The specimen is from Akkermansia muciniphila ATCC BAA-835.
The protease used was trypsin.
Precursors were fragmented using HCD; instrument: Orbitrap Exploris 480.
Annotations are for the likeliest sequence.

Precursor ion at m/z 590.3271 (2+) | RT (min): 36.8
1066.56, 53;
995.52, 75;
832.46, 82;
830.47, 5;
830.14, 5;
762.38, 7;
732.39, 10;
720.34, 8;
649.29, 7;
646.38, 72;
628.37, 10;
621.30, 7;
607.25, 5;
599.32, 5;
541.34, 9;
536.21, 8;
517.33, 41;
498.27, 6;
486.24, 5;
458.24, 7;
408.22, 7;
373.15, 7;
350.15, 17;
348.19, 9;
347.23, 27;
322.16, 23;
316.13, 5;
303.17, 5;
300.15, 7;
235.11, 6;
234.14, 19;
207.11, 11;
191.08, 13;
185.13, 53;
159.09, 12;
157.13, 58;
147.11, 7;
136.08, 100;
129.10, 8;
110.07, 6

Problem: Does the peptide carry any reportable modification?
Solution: Nope.

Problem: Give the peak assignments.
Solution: 129.10 = y1-H2O+, 136.08 = Y immonium, 147.11 = y1+, 157.13 = a2+, 159.09 = W immonium, 185.13 = b2+, 207.11 = internal AY-CO, 234.14 = y2+, 235.11 = internal AY, 300.15 = internal EGI, 316.13 = internal WE, 322.16 = internal YW-CO, 347.23 = y3+, 348.19 = b3+, 350.15 = internal YW, 373.15 = internal WEG, 408.22 = y7-NH3++, 498.27 = y8++, 517.33 = y5+, 536.21 = internal YWEG, 628.37 = y6-H2O+, 646.38 = y6+, 720.34 = b6+, 832.46 = y7+, 995.52 = y8+, 1066.56 = y9+

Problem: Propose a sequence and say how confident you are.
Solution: IAYWEGILSK (99%)

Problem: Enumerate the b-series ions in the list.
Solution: b2, b3 and b6.

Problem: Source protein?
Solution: Argininosuccinate lyase (argH, B2UQD9), residues 449 to 458.

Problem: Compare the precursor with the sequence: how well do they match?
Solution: The theoretical m/z is 590.3241, which gives an error of +5.2 ppm.

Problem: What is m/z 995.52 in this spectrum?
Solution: Peak at m/z 995.52, assigned y8+: the last 8 residues (YWEGILSK), charge 1+.